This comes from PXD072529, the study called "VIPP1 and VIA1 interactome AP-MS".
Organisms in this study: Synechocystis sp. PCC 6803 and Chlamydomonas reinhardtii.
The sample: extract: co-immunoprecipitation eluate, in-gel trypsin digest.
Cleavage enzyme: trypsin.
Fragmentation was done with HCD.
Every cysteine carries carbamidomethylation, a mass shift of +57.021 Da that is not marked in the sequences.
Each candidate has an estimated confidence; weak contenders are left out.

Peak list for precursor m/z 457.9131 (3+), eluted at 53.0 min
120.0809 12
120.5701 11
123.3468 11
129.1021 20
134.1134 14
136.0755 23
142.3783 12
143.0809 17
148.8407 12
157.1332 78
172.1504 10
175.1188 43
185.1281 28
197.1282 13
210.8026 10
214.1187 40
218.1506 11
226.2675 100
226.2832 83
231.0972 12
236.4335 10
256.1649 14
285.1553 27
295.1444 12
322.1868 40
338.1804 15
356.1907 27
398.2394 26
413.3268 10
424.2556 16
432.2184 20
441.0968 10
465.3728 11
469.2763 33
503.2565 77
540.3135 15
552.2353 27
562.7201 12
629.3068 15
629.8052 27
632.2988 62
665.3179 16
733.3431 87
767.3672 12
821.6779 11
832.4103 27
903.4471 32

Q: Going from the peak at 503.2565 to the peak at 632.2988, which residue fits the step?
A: They sit 129.0423 apart, and that matches glutamate (E) (residue mass 129.0426).

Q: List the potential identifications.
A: ALAAAAAVTEAQER
Posterior probability: 99%
Competing matches: n/a

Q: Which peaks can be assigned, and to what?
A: 175.1188: y1+; 432.2184: y3+; 503.2565: y4+; 632.2988: y5+; 733.3431: y6+; 832.4103: y7+; 903.4471: y8+; 185.1281: b2+; 256.1649: b3+; 398.2394: b5+; 469.2763: b6+; 540.3135: b7+; 157.1332: a2+; 143.0809: AA internal; 214.1187: AAA internal; 231.0972: TE internal; 285.1553: AAAA internal